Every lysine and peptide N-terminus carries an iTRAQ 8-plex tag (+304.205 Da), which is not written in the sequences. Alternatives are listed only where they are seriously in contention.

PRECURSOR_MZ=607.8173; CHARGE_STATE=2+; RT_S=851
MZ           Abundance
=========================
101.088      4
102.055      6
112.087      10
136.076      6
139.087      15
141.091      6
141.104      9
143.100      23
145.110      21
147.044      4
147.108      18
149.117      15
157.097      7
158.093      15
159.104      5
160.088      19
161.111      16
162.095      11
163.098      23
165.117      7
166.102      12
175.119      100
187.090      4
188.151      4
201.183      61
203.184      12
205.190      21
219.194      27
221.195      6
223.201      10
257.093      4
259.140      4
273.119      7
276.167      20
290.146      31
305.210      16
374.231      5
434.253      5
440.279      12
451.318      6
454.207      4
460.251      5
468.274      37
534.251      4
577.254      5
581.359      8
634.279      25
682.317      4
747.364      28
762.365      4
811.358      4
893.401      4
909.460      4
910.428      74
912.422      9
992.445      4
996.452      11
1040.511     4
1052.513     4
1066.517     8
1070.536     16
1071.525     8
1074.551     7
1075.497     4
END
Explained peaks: 175.119: y1, 290.146: y2, 577.254: y5, 634.279: y6, 747.364: y7, 468.274: b1, 581.359: b2, 1040.511: b7, 158.093: y1-NH3, 273.119: y2-NH3, 440.279: a1, 102.055: immonium E, 112.087: immonium R-NH3, 136.076: immonium Y, 305.210: whole tag
Best match: YLGGTEDR (confidence 99%)
PTMs: only the fixed ones
Elemental formula: C45[13C]7H83N14[15N]O18
Theoretical neutral mass: 1213.6246 Da
Share of listed intensity explained: 35%
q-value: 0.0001
Protein's organism: Acanthochromis polyacanthus
Observed mass: 1213.620 Da
Order not shown by the fragments: G4-E6

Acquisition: Biological source: Acanthochromis polyacanthus. Recorded for this sample: material: whole brain; time: juvenile, 5 weeks old; extract: protein, tryptic peptides, SCX fractionated; mixed channels: control and elevated CO2 (short-term, long-term, inter-generational) for sensitive and tolerant parental phenotypes. The digesting enzyme was trypsin. MS/MS acquired on Q Exactive HF.